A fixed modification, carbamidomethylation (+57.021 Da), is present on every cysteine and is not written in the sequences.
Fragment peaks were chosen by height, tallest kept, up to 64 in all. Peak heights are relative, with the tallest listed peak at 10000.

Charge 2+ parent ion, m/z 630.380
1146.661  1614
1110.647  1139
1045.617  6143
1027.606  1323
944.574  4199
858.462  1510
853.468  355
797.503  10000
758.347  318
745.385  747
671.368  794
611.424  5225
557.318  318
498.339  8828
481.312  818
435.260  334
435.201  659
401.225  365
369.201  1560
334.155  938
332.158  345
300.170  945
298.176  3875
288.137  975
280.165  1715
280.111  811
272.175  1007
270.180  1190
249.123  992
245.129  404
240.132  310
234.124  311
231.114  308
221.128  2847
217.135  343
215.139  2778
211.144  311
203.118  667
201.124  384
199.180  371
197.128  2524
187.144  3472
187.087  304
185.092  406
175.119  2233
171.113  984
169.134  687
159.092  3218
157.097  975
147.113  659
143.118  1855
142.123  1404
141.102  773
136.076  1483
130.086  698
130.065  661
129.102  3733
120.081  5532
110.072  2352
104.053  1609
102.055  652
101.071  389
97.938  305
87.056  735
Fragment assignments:
ion	m/z
y1	175.119
y4	498.339
y5	611.424
y6	797.503
y7	944.574
y8	1045.617
y9	1146.661
b2	215.139
y4-NH3	481.312
y8-H2O	1027.606
b2-H2O	197.128
b3-H2O	298.176
a2	187.144
LP internal	211.144
TF-CO internal	221.128
TF-H2O internal	231.114
TF internal	249.123
WL-CO internal	272.175
WL internal	300.170
FW internal	334.155
TFW internal	435.201
imm(F)	120.081
imm(W)	159.092
Leading candidate: ITTFWLPLIR - 0.99
Formula: C63H98N14O13; Backbone bonds with an ion: 7 of 9; Source protein: Mitochondrial Rho GTPase (NEMVEDRAFT_v1g113475, A7SCK4); Organism: Nematostella vectensis; Observed mass: 1258.745 Da

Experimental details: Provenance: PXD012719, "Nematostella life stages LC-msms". Sample organism: Nematostella vectensis. Proteins were digested with trypsin. For these measurements the instrument was Q Exactive. Fragment m/z values are singly charged equivalents where a charge could be assigned, and as recorded otherwise.